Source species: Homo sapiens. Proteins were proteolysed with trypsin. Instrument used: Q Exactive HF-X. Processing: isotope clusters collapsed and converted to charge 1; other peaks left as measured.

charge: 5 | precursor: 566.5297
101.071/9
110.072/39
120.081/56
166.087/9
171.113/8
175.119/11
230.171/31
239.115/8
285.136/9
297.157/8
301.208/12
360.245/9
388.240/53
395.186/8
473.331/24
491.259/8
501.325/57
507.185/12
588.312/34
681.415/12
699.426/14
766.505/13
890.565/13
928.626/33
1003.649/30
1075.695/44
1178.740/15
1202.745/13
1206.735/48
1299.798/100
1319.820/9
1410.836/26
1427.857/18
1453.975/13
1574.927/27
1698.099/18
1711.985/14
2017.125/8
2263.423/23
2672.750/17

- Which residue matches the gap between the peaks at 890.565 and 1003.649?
  Delta = 113.084; match: leucine or isoleucine (L/I) (residue mass 113.084).

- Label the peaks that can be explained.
  - 175.119: y1
- 890.565: y6
- 1003.649: y7
- 1202.745: y9
- 1299.798: y10
- 1427.857: y11
- 1574.927: y12
- 1711.985: y13
- 2017.125: y16
- 301.208: b1
- 388.240: b2
- 501.325: b3
- 699.426: b5
- 1410.836: y11-NH3
- 681.415: b5-H2O
- 360.245: a2
- 473.331: a3
- 171.113: int(LG)
- 239.115: int(TH)
- 285.136: int(HF)
- 297.157: int(QPA)
- 101.071: imm. Q
- 110.072: imm. H
- 120.081: imm. F
- 230.171: intact tag

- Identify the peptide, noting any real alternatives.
  [+229.1629]-ASLPTLGFTHFQPAQLTTVGK[+229.1629]R - 99%